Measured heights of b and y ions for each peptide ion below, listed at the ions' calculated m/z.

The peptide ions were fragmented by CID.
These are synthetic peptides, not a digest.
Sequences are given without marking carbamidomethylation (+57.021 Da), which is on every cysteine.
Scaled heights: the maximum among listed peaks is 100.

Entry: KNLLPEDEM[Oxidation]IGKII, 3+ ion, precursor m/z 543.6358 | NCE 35
245.186|5% <y2>
345.715|3% <y6 2+>
373.281|1% <y3>
410.236|1% <y7 2+>
430.302|10% <y4>
469.313|21% <b4>
470.243|6% <b8 2+>
580.797|19% <y10 2+>
600.302|9% <b10 2+>
628.813|1% <b11 2+>
637.339|1% <y11 2+>
690.422|3% <y6>
692.861|42% <b12 2+>
693.881|46% <y12 2+>
695.409|1% <b6>
749.403|100% <b13 2+>
810.436|1% <b7>

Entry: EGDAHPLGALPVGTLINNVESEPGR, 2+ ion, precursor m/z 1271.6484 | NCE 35
510.194|12% <b5>
545.268|8% <y5>
674.310|6% <y6>
720.331|4% <b7>
773.379|3% <y7>
777.353|2% <b8>
791.415|2% <y15 2+>
848.390|14% <b9>
887.422|4% <y8>
934.997|2% <b19 2+>
961.474|30% <b10>
1001.465|13% <y9>
1017.055|27% <y20 2+>
1058.526|1% <b11>
1085.584|6% <y21 2+>
1114.549|9% <y10>
1121.103|49% <y22 2+>
1157.595|7% <b12>
1178.616|4% <y23 2+>
1207.127|9% <y24 2+>
1214.616|2% <b13>
1227.633|7% <y11>
1328.680|4% <y12>
1385.702|21% <y13>
1428.748|2% <b15>
1484.770|3% <y14>
1541.832|4% <b16>
1581.823|100% <y15>
1655.875|2% <b17>
1694.907|18% <y16>
1765.944|6% <y17>
1822.966|15% <y18>
1868.986|2% <b19>
1936.050|3% <y19>
1998.029|3% <b20>

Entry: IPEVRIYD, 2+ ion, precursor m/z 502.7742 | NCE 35
211.144|2% <b2>
297.108|1% <y2>
340.187|1% <b3>
436.255|7% <b7 2+>
446.232|100% <y7 2+>
566.293|2% <y4>
665.362|4% <y5>
708.440|2% <b6>
794.404|9% <y6>
891.457|8% <y7>

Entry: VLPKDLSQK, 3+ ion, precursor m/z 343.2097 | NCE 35
213.160|13% <b2>
333.713|2% <b6 2+>
408.235|100% <y7 2+>
464.777|2% <y8 2+>

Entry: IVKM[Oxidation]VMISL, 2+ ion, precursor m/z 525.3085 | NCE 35
213.160|4% <b2>
219.134|13% <y2>
332.218|10% <y3>
341.255|3% <b3>
359.703|1% <b6 2+>
416.245|10% <b7 2+>
459.761|100% <b8 2+>
463.258|7% <y4>
468.766|37% <y8 2+>
488.290|22% <b4>
562.327|2% <y5>
587.359|7% <b5>
709.362|5% <y6>
718.399|20% <b6>
831.483|23% <b7>
837.457|18% <y7>
918.515|16% <b8>
936.526|4% <y8>

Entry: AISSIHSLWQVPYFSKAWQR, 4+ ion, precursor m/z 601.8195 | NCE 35
185.128|12% <b2>
394.873|25% <y9 3+>
489.257|6% <y3>
498.269|6% <b9 2+>
532.609|19% <y12 3+>
562.298|12% <b10 2+>
591.806|100% <y9 2+>
611.833|12% <b11 2+>
641.341|31% <y10 2+>
682.695|12% <y16 3+>
705.370|31% <y11 2+>
711.706|25% <y17 3+>
798.410|19% <y12 2+>

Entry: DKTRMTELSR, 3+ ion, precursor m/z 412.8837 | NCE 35
175.119|5% <y1>
244.129|4% <b2>
251.143|3% <b4 2+>
262.151|5% <y2>
303.166|3% <y5 2+>
316.663|2% <b5 2+>
345.177|2% <b3>
367.187|4% <b6 2+>
368.687|71% <y6 2+>
375.235|100% <y3>
431.708|4% <b7 2+>
446.737|11% <y7 2+>
488.250|24% <b8 2+>
497.261|96% <y8 2+>
501.278|2% <b4>
504.278|11% <y4>
531.766|3% <b9 2+>
561.308|4% <y9 2+>
605.325|3% <y5>
736.366|1% <y6>

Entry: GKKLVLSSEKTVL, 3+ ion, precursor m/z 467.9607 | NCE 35
186.124|2% <b2>
231.170|1% <y2>
314.219|1% <b3>
320.231|15% <b6 2+>
332.218|2% <y3>
338.697|3% <y6 2+>
363.747|8% <b7 2+>
382.213|3% <y7 2+>
407.263|2% <b8 2+>
427.303|6% <b4>
438.755|3% <y8 2+>
460.313|4% <y4>
526.371|10% <b5>
535.832|7% <b10 2+>
544.832|4% <y10 2+>
586.356|6% <b11 2+>
589.356|7% <y5>
608.879|11% <y11 2+>
635.890|100% <b12 2+>
639.455|8% <b6>
676.388|13% <y6>
726.487|2% <b7>
763.420|16% <y7>

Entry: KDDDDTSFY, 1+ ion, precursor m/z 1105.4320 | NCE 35
359.156|5% <b3>
474.183|19% <b4>
589.210|32% <b5>
690.258|16% <b6>
777.290|24% <b7>
862.310|5% <y7>
924.358|100% <b8>

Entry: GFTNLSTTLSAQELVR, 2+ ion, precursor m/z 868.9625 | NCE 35
274.187|4% <y2>
387.271|6% <y3>
420.188|1% <b4>
516.314|28% <y4>
533.272|14% <b5>
602.830|7% <y11 2+>
620.304|6% <b6>
644.373|27% <y5>
715.410|39% <y6>
716.394|10% <y13 2+>
721.352|4% <b7>
766.918|5% <y14 2+>
802.442|100% <y7>
822.399|9% <b8>
915.526|41% <y8>
935.483|20% <b9>
1016.573|31% <y9>
1022.515|13% <b10>
1093.552|6% <b11>
1117.621|33% <y10>
1204.653|61% <y11>
1221.611|9% <b12>
1317.737|5% <y12>
1350.654|5% <b13>
1431.780|2% <y13>
1463.738|8% <b14>
1562.806|12% <b15>

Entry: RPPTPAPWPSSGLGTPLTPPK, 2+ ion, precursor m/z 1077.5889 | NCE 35
341.218|50% <y3>
442.266|11% <y4>
452.262|3% <b4>
549.314|1% <b5>
616.315|2% <b12 2+>
620.352|8% <b6>
626.351|1% <y13 2+>
652.403|21% <y6>
701.367|3% <b14 2+>
717.404|1% <b7>
719.390|2% <y14 2+>
751.891|7% <b15 2+>
753.451|2% <y7>
767.917|2% <y15 2+>
800.418|6% <b16 2+>
803.435|2% <y16 2+>
810.472|4% <y8>
851.962|1% <y17 2+>
856.960|7% <b17 2+>
902.486|2% <y18 2+>
903.484|18% <b8>
907.483|23% <b18 2+>
923.556|3% <y9>
951.012|4% <y19 2+>
956.010|3% <b19 2+>
999.538|9% <y20 2+>
1000.536|7% <b9>
1004.536|6% <b20 2+>
1067.609|4% <y11>
1087.568|1% <b10>
1154.642|2% <y12>
1174.600|1% <b11>
1231.622|4% <b12>
1251.694|8% <y13>
1344.706|10% <b13>
1401.727|4% <b14>
1502.775|40% <b15>
1534.826|2% <y15>
1702.916|3% <y17>
1712.912|16% <b17>
1813.960|100% <b18>

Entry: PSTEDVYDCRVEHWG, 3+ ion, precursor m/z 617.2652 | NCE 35
185.092|2% <b2>
262.119|10% <y2>
399.178|7% <y3>
415.182|3% <b4>
472.214|67% <y7 2+>
528.220|13% <y4>
530.209|36% <b5>
611.259|5% <y9 2+>
629.278|3% <b6>
660.793|21% <y10 2+>
661.788|56% <b11 2+>
718.307|28% <y11 2+>
726.309|10% <b12 2+>
783.390|30% <y6>
794.838|100% <b13 2+>
833.352|92% <y13 2+>
876.868|84% <y14 2+>
907.368|21% <b8>
943.420|5% <y7>
1058.447|3% <y8>

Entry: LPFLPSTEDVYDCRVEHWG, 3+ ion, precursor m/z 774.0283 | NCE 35
358.213|9% <b3>
399.178|1% <y3>
471.297|4% <b4>
472.214|6% <y7 2+>
655.381|2% <b6>
660.793|3% <y10 2+>
718.307|1% <y11 2+>
756.429|3% <b7>
833.352|2% <y13 2+>
876.868|3% <y14 2+>
925.394|100% <y15 2+>
943.420|3% <y7>
961.454|3% <b16 2+>
981.936|15% <y16 2+>
1000.499|2% <b9>
1029.983|12% <b17 2+>
1055.470|20% <y17 2+>
1103.997|3% <y18 2+>
1377.657|1% <b12>

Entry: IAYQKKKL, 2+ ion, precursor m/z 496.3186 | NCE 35
185.128|5% <b2>
260.197|10% <y2>
302.676|2% <b5 2+>
348.192|4% <b3>
388.292|5% <y3>
404.258|48% <y6 2+>
430.771|100% <b7 2+>
439.777|64% <y7 2+>
476.250|4% <b4>
516.387|4% <y4>
604.345|5% <b5>
644.445|4% <y5>
732.440|15% <b6>
807.509|14% <y6>
878.546|5% <y7>